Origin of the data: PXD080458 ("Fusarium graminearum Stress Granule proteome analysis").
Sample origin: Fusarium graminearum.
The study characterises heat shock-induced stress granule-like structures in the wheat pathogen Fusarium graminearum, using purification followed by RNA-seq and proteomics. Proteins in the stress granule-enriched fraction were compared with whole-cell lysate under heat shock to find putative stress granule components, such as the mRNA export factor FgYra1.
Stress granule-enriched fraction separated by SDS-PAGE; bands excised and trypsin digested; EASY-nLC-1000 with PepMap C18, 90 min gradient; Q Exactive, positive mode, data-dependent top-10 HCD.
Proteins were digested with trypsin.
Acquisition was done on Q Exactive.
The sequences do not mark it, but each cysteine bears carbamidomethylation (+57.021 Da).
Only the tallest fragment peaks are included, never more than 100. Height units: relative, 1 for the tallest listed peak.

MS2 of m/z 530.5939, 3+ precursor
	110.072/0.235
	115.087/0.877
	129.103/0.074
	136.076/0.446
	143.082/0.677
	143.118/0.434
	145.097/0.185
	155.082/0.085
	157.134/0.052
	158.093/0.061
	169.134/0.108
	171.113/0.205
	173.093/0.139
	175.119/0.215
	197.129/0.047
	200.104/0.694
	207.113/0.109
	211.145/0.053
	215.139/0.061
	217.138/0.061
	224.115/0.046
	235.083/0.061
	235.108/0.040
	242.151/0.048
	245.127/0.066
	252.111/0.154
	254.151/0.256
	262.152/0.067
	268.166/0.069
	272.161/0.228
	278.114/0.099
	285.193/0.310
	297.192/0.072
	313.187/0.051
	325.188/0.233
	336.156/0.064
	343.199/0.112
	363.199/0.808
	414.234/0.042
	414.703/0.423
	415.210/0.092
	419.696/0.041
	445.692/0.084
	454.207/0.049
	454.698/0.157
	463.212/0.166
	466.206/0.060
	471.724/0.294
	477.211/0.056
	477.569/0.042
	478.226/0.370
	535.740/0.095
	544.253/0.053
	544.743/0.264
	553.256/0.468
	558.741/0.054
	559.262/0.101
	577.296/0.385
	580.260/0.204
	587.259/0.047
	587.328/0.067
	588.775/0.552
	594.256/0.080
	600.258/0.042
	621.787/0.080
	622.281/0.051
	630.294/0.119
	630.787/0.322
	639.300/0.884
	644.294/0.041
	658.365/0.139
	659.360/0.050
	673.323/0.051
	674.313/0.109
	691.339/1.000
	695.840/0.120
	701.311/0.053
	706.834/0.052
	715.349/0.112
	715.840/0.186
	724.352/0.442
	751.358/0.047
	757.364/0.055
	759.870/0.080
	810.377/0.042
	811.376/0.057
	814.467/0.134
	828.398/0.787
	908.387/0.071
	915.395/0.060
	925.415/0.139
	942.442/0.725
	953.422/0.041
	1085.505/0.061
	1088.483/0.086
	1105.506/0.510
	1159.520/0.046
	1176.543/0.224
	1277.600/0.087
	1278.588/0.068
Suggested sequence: AAGLTAYNHNVDTSR - secure
PTMs: none
Calculated mass: 1588.7594 Da
Mass error: +0.3 ppm
Explained intensity: 85%
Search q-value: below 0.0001
Protein match: biotin synthase (FUG_LOCUS431632, A0A4E9EF55)
Peaks accounted for:
  110.072 Imm-H
  115.087 a2
  136.076 Imm-Y
  143.082 b2
  143.118 internal GL-CO
  145.097 internal TA-CO
  155.082 internal TA-H2O
  158.093 y1-NH3
  171.113 internal GL
  173.093 internal TA
  175.119 y1
  197.129 internal LT-H2O
  200.104 b3
  207.113 internal AY-CO
  215.139 internal LT
  224.115 internal NH-CO
  235.108 internal AY
  242.151 internal AGL
  245.127 y2-NH3
  252.111 internal NH
  254.151 internal GLT-H2O
  262.152 y2
  272.161 internal GLT
  278.114 internal YN
  285.193 a4
  313.187 b4
  336.156 internal TAY
  343.199 internal AGLT
  363.199 y3
  414.234 b5
  414.703 y7 2+
  463.212 y8-NH3 2+
  466.206 internal HNVD
  471.724 y8 2+
  478.226 y4
  544.253 y9-H2O 2+
  544.743 y9-NH3 2+
  553.256 y9 2+
  577.296 y5
  580.260 y10-NH3 2+
  588.775 y10 2+
  630.294 y11-H2O 2+
  630.787 y11-NH3 2+
  639.300 y11 2+
  673.323 y6-H2O
  674.313 y6-NH3
  691.339 y6
  695.840 y12 2+
  715.349 y13-H2O 2+
  715.840 y13-NH3 2+
  724.352 y13 2+
  751.358 y14-NH3 2+
  759.870 y14 2+
  811.376 y7-NH3
  828.398 y7
  925.415 y8-NH3
  942.442 y8
  1088.483 y9-NH3
  1105.506 y9
  1159.520 y10-NH3
  1176.543 y10
  1277.600 y11